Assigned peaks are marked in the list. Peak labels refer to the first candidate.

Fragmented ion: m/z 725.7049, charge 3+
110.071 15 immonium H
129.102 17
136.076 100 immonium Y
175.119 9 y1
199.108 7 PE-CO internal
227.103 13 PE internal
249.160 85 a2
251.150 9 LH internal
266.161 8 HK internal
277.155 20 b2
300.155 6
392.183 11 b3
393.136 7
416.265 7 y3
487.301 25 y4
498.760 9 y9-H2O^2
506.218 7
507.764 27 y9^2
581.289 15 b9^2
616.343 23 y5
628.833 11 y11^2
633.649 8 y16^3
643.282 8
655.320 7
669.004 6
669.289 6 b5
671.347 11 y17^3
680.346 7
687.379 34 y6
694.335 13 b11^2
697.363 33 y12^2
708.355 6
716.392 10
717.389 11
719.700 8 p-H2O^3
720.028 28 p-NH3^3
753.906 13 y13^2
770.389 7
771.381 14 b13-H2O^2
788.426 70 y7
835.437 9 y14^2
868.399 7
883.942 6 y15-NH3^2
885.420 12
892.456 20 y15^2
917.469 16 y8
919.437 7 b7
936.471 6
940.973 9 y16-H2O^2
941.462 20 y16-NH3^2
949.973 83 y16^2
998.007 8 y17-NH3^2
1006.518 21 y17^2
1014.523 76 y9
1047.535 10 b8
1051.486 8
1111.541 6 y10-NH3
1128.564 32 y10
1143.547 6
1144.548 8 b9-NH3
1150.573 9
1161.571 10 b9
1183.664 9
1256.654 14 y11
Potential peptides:
  YLDNYLHKNPETAEALQR: probable
Modifications: none; Share of listed intensity explained: 86%; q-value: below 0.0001; Source protein: DNA topoisomerase (ATP-hydrolyzing) (Celly_2985, F0RCS0); Precursor neutral mass: 2174.093 Da

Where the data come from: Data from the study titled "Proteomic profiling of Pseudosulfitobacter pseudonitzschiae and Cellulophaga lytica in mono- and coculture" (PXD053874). Species in the dataset: Cellulophaga lytica and Pseudosulfitobacter pseudonitzschiae. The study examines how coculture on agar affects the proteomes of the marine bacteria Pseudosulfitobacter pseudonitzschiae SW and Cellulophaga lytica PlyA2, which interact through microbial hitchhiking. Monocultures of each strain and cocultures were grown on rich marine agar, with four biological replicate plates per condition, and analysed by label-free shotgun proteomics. Conditions of this sample: material: cells from agar colonies; medium: RMAR agar (1.2% agar). The digestion used trypsin. The instrument was Orbitrap Exploris 480, and the fragmentation method was HCD.